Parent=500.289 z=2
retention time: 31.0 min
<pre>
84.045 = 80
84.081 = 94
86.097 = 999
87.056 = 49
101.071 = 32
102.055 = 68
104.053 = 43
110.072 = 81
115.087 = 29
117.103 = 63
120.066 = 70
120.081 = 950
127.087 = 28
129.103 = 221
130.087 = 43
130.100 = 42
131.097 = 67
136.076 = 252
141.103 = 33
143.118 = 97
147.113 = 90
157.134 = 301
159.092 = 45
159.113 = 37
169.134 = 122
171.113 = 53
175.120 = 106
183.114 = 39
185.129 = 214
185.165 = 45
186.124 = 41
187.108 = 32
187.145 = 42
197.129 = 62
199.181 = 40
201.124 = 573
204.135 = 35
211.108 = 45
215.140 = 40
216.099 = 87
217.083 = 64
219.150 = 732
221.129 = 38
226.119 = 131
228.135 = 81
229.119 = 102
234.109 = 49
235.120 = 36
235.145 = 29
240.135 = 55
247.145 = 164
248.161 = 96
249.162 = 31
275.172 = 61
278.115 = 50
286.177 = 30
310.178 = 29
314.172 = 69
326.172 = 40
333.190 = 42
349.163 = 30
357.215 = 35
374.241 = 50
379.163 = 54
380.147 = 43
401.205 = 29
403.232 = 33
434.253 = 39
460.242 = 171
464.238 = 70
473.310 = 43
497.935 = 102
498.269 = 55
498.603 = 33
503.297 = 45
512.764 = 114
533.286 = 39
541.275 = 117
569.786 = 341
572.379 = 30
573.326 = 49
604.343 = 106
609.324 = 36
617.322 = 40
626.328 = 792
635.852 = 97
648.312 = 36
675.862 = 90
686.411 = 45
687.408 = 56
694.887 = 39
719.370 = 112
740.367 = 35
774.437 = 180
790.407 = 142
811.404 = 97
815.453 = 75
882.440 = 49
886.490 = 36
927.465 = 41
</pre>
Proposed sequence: LAELLPDTK - 0.99
Elemental formula: C45H78N10O15
Calculated mass: 998.5648 Da
Matched intensity: 25%
Backbone bonds with an ion: 7 of 8
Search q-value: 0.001
Observed mass: 998.563 Da
Residues the ladder does not order: P6-D7
Peak labels: 147.113 y1, 248.161 y2, 460.242 y4, 573.326 y5, 686.411 y6, 815.453 y7, 886.490 y8, 185.129 b2, 314.172 b3, 129.103 y1-H2O, 130.087 y1-NH3, 157.134 a2, 286.177 a3, 326.172 internal LPD, 84.045 Imm-E-H2O, 84.081 Imm-K-NH3, 86.097 Imm-L/I, 102.055 Imm-E
Probable co-eluting peptide: FVLGGPHADTGLTGR/3 at m/z 499.93, with 175.120 y1, 247.145 b2, 333.190 y3, 503.297 y5, 604.343 y6, 719.370 y7, 790.407 y8, 927.465 y9

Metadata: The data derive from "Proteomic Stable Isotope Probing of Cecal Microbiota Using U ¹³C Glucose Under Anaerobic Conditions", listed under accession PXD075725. Proteins were digested with trypsin. Measured on Orbitrap Fusion Lumos (HCD).